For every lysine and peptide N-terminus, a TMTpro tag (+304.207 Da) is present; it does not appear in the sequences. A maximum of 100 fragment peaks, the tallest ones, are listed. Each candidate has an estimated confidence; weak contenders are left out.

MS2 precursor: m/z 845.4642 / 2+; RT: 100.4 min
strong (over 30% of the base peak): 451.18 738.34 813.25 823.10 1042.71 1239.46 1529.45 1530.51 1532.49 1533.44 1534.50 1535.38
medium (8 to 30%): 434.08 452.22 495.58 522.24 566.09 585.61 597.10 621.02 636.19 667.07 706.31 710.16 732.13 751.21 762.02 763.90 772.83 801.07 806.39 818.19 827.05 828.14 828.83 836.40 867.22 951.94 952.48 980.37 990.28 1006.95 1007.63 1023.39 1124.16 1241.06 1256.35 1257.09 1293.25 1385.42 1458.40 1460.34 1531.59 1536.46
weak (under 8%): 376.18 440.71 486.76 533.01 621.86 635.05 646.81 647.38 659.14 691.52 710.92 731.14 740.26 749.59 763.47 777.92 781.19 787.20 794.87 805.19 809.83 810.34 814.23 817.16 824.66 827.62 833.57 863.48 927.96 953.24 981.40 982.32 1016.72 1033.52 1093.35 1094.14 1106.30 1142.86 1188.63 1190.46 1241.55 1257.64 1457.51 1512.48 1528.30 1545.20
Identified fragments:
m/z 451.18: y1 +K
m/z 566.09: y2 +D
m/z 667.07: y3 +T
m/z 738.34: y4 +A
m/z 867.22: y5 +E
m/z 980.37: y6 +L
m/z 1093.35: y7 +I
m/z 1256.35: y8 +M[Dioxidation]
m/z 434.08: b1 +E
m/z 597.10: b2 +M[Dioxidation]
m/z 710.16: b3 +I
m/z 823.10: b4 +L
m/z 952.48: b5 +E
m/z 1023.39: b6 +A
m/z 1239.46: b8 +TD
m/z 805.19: b4-H2O
m/z 1106.30: b7-H2O
m/z 836.40: precursor-H2O++
m/z 452.22: y1 isotope
m/z 981.40: y6 isotope
Assignment: EM[Dioxidation]ILEATDK
Match probability: 0.90
Alternatives: none
Modified residues: dioxidation on M2
Molecular formula: C60[13C]14H126N12[15N]4O25S
Intensity explained: 33%
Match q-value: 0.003

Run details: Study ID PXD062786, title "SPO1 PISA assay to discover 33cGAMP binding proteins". The sample comes from Bacillus phage SPO1. Infected lysate plus ligand (200 µM) heated 48–58 °C; soluble fraction reduced, alkylated, precipitated, trypsin/LysC digested, TMTpro 16-plex labelled, pooled, high-pH fractionated (6); Orbitrap Eclipse with FAIMS, 180-min nanoLC, SPS-MS3 quantification. Conditions of this sample: material: phage-infected cell lysate; extract: soluble protein after heat treatment (PISA); multiplexed conditions: buffer control, 3′3′-cGAMP 200 µM, 3′3′-cGG 200 µM; heat gradient 48–58 °C. The proteins underwent trypsin digestion. Note that the data were acquired on Orbitrap Eclipse with CID fragmentation. Expect fragment mass errors of up to 0.5 m/z.